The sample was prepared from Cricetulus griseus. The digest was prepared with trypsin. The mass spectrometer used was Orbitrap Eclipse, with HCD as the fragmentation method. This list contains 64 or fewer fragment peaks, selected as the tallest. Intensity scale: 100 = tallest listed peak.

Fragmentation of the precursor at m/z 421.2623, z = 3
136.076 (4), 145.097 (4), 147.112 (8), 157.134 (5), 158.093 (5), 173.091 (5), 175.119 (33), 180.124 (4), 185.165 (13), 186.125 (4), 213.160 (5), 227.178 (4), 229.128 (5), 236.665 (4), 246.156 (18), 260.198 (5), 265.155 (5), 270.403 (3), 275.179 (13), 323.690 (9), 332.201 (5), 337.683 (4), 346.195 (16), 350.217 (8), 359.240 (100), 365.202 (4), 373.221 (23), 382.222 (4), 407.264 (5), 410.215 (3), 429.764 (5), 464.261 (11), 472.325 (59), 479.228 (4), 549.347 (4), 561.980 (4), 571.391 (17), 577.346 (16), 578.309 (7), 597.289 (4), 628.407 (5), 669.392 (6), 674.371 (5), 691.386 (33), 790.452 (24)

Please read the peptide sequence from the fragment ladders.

In neutral form, the 3+ precursor at m/z 421.2623 has a mass of 1260.765 Da.

The y series goes from the C-terminus, and its starting value is water plus a proton (19.018):
y1 175.119: +156.101 = R
y2 246.156: +71.037 = A
y3 359.240: +113.084 = L/I
y4 472.325: +113.085 = L/I
y5 571.391: +99.066 = V
Intact peptide (MH+) less the final y ion: 690.38 = a stretch of undetermined residues

We read the b series from the N-terminus, starting from a proton (1.007):
b2 213.160: +212.153 = a gap that may be L/I + V (this step gives no order)
b3 350.217: +137.057 = H
b4 464.261: +114.044 = N
b5 577.346: +113.085 = L/I
b6 691.386: +114.040 = N
b7 790.452: +99.066 = V

So far the sequence reads <gap 212.153>HNLNVLLAR, with masses in place of the unread parts. I and L are not distinguished.

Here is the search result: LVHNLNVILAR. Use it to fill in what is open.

The gap of 212.153 is LV, calculated 212.152.
Calculated mass 1260.767 Da; observed 1260.765 Da.

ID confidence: 99%
Explained peaks: y1 at 175.119, y2 at 246.156, y3 at 359.240, y3^2 at 180.124, y4 at 472.325, y4^2 at 236.665, y5 at 571.391, b2 at 213.160, b3 at 350.217, b4 at 464.261, b5 at 577.346, b6 at 691.386, b6^2 at 346.195, b7 at 790.452, y1-NH3 at 158.093, y2-NH3 at 229.128, b6-NH3^2 at 337.683, a2 at 185.165, a5 at 549.347